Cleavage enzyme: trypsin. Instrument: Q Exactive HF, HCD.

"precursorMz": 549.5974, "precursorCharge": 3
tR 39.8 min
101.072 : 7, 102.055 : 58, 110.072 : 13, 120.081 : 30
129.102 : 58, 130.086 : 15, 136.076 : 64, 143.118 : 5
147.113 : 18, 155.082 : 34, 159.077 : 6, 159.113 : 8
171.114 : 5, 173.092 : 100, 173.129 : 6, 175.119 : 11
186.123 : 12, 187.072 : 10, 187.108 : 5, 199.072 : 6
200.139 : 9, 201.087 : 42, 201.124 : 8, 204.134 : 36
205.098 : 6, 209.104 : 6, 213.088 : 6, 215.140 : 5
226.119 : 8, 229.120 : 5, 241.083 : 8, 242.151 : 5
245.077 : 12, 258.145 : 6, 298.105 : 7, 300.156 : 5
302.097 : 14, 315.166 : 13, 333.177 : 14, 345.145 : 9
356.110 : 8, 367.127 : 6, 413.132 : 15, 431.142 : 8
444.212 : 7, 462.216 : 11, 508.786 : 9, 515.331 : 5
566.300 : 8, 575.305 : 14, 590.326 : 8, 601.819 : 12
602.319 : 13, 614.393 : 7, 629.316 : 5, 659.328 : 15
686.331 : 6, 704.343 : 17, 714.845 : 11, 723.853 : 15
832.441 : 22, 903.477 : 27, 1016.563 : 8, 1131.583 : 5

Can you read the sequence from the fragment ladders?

Neutral precursor mass: 1645.770 Da, from m/z 549.5974 at charge 3+.

From a start of water plus a proton (19.018), the y ions read from the C-terminal end:
y1 147.113: +128.095 = K
y2 204.134: +57.021 = G
y3 333.177: +129.043 = E
y4 462.216: +129.039 = E
y5 575.305: +113.089 = L/I
y6 704.343: +129.038 = E
y7 832.441: +128.098 = K
y8 903.477: +71.036 = A
y9 1016.563: +113.086 = L/I
y10 1131.583: +115.020 = D
Gap from the last y ion to MH+: 515.19 = a gap of unknown composition

So far the sequence reads [515.19 Da]DLAKELEEGK, with masses in place of the unread parts. Each L may be isoleucine.

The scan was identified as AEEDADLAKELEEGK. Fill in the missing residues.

515.19 Da is AEEDA, whose residues add up to 515.186.
The peptide's calculated mass is 1645.768 Da.

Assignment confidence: 0.99
Fragment assignments: E immonium 102.055, y1-H2O 129.102, y1-NH3 130.086, y1 147.113, internal DA-CO 159.077, a2 173.092, y2-H2O 186.123, internal DA 187.072, y2-NH3 187.108, internal AK 200.139, b2 201.087, internal DL-CO 201.124, y2 204.134, internal DL 229.120, internal ED 245.077, internal KE 258.145, internal ADL 300.156, internal DAD 302.097, y3-H2O 315.166, y3 333.177, internal EDAD 431.142, y4-H2O 444.212, y4 462.216, y9 2+ 508.786, y10 2+ 566.300, y5 575.305, y11 2+ 601.819, y11 2+ isotope 602.319, y12 2+ 659.328, y6-H2O 686.331, y6 704.343, y13-H2O 2+ 714.845, y13 2+ 723.853, y7 832.441, y8 903.477, y9 1016.563, y10 1131.583